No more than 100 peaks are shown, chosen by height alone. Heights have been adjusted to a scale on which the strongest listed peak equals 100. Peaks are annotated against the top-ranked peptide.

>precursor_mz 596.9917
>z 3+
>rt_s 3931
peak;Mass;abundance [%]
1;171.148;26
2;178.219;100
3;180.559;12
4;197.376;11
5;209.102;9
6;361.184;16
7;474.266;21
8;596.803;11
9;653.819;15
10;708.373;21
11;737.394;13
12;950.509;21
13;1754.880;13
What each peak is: y3 +GER at 361.184 | y4 +L at 474.266 | y6 +YA at 708.373 | y7 +K[GG] at 950.509 | a2 at 171.148
First choice: VVINGQEVK[GG]YALGER [fairly confident]
Chemical formula: C78H129N23O25 | Calculated mass: 1787.9530 Da | Precursor mass error: +0.2 ppm | Matched intensity: 36% | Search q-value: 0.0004 | Protein match: Leukotriene A-4 hydrolase (LTA4H, P09960) | Organism: Homo sapiens | Observed mass: 1787.953 Da | Stretches of unproven order: V1-V8, Y10-A11, G13-R15

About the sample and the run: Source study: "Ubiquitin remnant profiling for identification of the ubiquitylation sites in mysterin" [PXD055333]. Sample: Homo sapiens. The sample: strain: HEK293T; material: cells; genotype: mysterin ATPase mutant (K2426A/K2775A) overexpression; extract: K-ε-GG ubiquitin remnant peptide enrichment. The proteins had been digested by trypsin. Instrument: Orbitrap Fusion Lumos, HCD.